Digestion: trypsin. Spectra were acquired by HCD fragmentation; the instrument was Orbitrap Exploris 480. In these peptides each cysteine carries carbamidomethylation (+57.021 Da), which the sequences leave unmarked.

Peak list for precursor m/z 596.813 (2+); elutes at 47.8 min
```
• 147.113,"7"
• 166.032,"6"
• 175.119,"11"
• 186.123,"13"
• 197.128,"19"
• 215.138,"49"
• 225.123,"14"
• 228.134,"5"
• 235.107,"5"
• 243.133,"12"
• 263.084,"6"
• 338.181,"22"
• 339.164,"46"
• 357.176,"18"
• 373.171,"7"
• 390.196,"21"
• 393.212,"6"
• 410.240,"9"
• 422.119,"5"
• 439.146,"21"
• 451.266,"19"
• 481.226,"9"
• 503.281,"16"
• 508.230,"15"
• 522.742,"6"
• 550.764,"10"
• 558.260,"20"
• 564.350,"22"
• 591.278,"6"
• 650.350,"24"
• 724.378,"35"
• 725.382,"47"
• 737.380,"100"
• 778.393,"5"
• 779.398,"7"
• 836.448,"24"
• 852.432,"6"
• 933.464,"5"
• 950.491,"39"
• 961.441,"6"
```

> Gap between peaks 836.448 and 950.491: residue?
The two peaks differ by 114.043; this matches asparagine (N), residue mass 114.043.

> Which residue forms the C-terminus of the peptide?
Lysine (K)

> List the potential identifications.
{"ELNVSFINEK": 0.99}

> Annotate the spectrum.
y(1) (147.113); a(2) (215.138); b(2)-H2O (225.123); int(LN) (228.134); int(SF) (235.107); b(2) (243.133); b(3)-H2O (339.164); b(3) (357.176); y(3)-NH3 (373.171); y(3) (390.196); y(4) (503.281); y(5) (650.350); y(6) (737.380); y(7) (836.448); y(8)-NH3 (933.464); y(8) (950.491)

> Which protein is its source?
Choline-phosphate cytidylyltransferase A (PCYT1A, P49585), residues 229 to 238 (not unique: other genes encoding it, 1).

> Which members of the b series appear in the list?
b2 and b3.